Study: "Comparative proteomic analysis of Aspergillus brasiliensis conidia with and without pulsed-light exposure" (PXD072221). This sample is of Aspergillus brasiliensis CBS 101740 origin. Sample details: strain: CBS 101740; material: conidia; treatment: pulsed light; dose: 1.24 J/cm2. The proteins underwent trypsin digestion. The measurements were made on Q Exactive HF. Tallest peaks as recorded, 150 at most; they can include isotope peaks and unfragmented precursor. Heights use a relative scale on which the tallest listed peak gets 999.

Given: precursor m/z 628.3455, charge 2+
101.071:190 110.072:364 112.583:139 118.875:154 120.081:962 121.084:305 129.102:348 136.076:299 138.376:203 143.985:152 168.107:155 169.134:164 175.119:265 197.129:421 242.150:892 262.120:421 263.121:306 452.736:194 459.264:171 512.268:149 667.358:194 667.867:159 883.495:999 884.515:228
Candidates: {"AAVMPVLDVGQR": "90%"}
Modifications: none; Molecular formula: C54H94N16O16S; Share of listed intensity explained: 32%; Bonds covered: 4 of 11; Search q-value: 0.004; Protein: NADH-ubiquinone oxidoreductase 24 kDa subunit, mitochondrial (ASPBRDRAFT_47875, A0A1L9U6M5); Protein positions: 67-78; Protein's organism: Aspergillus brasiliensis
Marked peaks: y8 at 883.495; b3 at 242.150; y1 at 175.119; Q immonium at 101.071; y4 at 459.264